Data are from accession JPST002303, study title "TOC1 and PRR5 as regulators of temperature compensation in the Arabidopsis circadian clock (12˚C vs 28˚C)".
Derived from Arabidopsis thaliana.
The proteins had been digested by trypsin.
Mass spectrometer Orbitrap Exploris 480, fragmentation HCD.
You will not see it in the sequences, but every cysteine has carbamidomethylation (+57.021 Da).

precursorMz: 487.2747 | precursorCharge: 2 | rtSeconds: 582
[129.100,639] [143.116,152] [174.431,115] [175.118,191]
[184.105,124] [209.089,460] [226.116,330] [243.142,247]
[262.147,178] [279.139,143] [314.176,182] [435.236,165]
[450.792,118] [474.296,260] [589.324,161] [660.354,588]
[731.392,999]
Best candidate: NKAADLVSR
P(correct): 99%
Mods: none | Calculated mass: 972.5352 Da | Precursor error: -0.4 ppm | Explained intensity: 65% | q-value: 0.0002 | Source protein: Small ribosomal subunit protein uS2c (rps2, P56797) | Species: Arabidopsis thaliana | Precursor neutral mass: 972.535 Da | Order not shown by the fragments: N1-K2, L6-V7
Annotation:
- 731.392: y7
- 660.354: y6
- 226.116: b2-17
- 474.296: y4
- 243.142: b2
- 175.118: y1
- 314.176: b3
- 262.147: y2
- 589.324: y5
- 184.105: b4-18^2